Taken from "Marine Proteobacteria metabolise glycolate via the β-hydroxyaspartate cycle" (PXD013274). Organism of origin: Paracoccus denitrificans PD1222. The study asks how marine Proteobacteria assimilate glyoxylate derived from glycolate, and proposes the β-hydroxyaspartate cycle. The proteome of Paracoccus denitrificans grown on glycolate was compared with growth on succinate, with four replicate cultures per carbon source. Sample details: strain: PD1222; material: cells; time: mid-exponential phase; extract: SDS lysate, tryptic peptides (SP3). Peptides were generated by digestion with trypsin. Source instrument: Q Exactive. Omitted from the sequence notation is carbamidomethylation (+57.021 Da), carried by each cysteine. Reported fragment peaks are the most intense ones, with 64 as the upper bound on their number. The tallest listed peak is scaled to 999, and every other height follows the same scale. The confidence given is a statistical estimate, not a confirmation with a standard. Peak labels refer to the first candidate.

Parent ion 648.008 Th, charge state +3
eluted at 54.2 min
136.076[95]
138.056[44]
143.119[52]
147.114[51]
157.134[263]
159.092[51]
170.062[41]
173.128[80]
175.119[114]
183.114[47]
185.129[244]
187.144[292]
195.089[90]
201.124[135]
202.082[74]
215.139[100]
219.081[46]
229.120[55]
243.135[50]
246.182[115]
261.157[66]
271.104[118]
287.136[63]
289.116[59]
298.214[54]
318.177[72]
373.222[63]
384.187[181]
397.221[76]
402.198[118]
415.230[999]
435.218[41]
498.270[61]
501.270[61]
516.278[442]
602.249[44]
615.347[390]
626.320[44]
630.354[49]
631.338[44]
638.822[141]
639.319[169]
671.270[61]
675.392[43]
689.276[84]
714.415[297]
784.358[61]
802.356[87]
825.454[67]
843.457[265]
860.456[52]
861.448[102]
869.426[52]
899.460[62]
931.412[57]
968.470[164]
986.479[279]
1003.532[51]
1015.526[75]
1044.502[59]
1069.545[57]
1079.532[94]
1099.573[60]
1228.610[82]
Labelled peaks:
ion	m/z
y1 +K	147.114
y3 +GG	261.157
y4 +G	318.177
y5 +P	415.230
y6 +T	516.278
y7 +V	615.347
y8 +V	714.415
y9 +E	843.457
b2 +AL	185.129
b3 +I	298.214
b10	986.479
b11 +I	1099.573
b12 +E	1228.610
y6-H2O	498.270
y9-H2O	825.454
b10-H2O	968.470
a2	157.134
int SI-CO	173.128
int SI-H2O	183.114
int SI	201.124
int IE-CO	215.139
int EV	229.120
int IE	243.135
Putative peptide: ALIGKDEGDSIEVVTPGGGK
Certainty: 0.99
Calculated monoisotopic mass: 1941.0055 Da; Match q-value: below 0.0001; From protein: Transcription elongation factor GreA (greA, A1AZ46); Organism: Paracoccus denitrificans